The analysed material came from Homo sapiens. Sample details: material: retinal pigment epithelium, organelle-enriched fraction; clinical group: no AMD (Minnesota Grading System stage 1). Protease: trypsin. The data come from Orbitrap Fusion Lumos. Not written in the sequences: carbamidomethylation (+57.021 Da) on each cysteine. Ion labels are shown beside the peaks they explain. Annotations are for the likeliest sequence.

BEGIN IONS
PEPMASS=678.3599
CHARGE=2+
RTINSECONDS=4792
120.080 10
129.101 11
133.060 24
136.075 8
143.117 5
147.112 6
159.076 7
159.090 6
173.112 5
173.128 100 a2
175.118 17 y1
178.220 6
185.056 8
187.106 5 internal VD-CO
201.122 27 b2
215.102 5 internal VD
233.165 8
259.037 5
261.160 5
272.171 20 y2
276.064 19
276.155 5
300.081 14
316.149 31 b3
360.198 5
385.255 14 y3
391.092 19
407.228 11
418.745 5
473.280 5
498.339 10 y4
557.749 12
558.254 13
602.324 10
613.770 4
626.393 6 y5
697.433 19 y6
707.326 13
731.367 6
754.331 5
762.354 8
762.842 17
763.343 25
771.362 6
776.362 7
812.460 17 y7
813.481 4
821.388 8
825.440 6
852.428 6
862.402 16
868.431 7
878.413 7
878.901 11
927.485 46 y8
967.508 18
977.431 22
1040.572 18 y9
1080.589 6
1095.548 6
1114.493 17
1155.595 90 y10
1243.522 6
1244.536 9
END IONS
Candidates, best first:
1. TVDIDDAQILPR 99%
Modifications: none
Formula: C58H98N16O21
Calculated mass: 1354.7092 Da
Source protein: Ral GTPase-activating protein subunit alpha-1 (RALGAPA1, Q6GYQ0)
Species: Homo sapiens